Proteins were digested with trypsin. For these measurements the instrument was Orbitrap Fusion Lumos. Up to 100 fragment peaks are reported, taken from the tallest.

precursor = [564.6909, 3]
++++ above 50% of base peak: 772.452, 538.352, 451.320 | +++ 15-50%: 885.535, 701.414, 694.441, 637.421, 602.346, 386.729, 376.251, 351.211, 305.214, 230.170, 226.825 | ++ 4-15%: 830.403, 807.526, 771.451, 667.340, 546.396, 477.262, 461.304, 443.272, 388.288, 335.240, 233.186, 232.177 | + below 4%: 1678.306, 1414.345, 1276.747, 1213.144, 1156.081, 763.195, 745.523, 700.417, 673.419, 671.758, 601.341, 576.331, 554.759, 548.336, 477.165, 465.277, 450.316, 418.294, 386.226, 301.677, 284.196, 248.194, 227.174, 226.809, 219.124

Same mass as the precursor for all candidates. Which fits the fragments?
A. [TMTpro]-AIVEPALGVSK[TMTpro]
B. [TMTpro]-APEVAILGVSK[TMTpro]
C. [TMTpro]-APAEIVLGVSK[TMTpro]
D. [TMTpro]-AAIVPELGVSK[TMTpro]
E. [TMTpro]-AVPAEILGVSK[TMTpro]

The peptide is [TMTpro]-APEVAILGVSK[TMTpro] (B). b and y ion matches: 7 for A, 10 for B, 7 for C, 7 for D and 8 for E.

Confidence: 0.99
Peak identities:
451.320: y1
538.352: y2
637.421: y3
694.441: y4
807.526: y5
376.251: b1
602.346: b3
701.414: b4
772.452: b5
885.535: b6
673.419: a4
227.174: int(IL)
284.196: int(VAI)
305.214: intact tag